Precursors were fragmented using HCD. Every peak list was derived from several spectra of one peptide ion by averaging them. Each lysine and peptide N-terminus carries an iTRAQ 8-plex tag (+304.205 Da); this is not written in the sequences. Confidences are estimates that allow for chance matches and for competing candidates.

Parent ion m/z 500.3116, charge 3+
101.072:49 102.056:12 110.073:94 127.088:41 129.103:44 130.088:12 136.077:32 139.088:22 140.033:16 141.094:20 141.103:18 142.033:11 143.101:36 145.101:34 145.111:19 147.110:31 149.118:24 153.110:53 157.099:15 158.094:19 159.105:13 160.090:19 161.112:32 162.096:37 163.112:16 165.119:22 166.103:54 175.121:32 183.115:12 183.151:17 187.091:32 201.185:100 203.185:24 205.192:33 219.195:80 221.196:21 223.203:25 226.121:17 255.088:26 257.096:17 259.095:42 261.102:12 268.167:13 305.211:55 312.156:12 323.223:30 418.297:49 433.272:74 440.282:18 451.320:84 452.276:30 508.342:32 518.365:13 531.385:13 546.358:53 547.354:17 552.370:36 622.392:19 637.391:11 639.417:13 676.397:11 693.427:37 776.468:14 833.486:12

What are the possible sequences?
QLFLNAGK, firm

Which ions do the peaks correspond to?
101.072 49 imm(Q)
102.056 12 ?
110.073 94 ?
127.088 41 ?
129.103 44 ?
130.088 12 ?
136.077 32 ?
139.088 22 ?
140.033 16 ?
141.094 20 ?
141.103 18 ?
142.033 11 ?
143.101 36 ?
145.101 34 ?
145.111 19 ?
147.110 31 ?
149.118 24 ?
153.110 53 ?
157.099 15 ?
158.094 19 ?
159.105 13 ?
160.090 19 ?
161.112 32 ?
162.096 37 ?
163.112 16 ?
165.119 22 ?
166.103 54 ?
175.121 32 ?
183.115 12 ?
183.151 17 ?
187.091 32 ?
201.185 100 ?
203.185 24 ?
205.192 33 ?
219.195 80 ?
221.196 21 ?
223.203 25 ?
226.121 17 ?
255.088 26 ?
257.096 17 ?
259.095 42 ?
261.102 12 ?
268.167 13 ?
305.211 55 whole tag
312.156 12 ?
323.223 30 ?
418.297 49 ?
433.272 74 b1
440.282 18 ?
451.320 84 y1
452.276 30 ?
508.342 32 y2
518.365 13 a2
531.385 13 ?
546.358 53 b2
547.354 17 b2 isotope
552.370 36 ?
622.392 19 ?
637.391 11 ?
639.417 13 ?
676.397 11 b3-NH3
693.427 37 b3
776.468 14 ?
833.486 12 ?

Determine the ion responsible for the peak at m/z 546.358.
The m/z 546.358 peak is b2, meaning the first 2 residues (QL), charge 1+.

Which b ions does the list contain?
b1, b2 and b3.